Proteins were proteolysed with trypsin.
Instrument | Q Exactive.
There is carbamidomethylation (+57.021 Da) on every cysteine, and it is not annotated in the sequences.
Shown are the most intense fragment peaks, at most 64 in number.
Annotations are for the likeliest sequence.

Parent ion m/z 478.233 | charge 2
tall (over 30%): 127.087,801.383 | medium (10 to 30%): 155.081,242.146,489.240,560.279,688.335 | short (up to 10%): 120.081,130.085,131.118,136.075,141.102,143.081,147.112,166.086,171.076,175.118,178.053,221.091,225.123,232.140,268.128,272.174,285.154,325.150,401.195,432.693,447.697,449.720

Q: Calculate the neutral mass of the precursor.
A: The value is 954.451 Da, the product of (m/z − 1.00728) and 2.

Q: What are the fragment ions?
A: 175.12 = y1, 232.14 = y2, 489.24 = y5, 560.28 = y6, 688.34 = y8, 801.38 = y9, 401.20 = y9(2+), 449.72 = y10(2+), 155.08 = b2, 268.13 = b3, 325.15 = b4, 127.09 = a2, 143.08 = internal AA, 171.08 = internal P[Oxidation]G

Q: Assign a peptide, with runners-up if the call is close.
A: GPP[Oxidation]GAAGAEGR
Probability correct: 90%

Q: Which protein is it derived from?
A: Collagen alpha-1(XI) chain (COL11A1, P12107), residues 1363 to 1373.

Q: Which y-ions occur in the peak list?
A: y1, y2, y5, y6, y8, y9 and y10.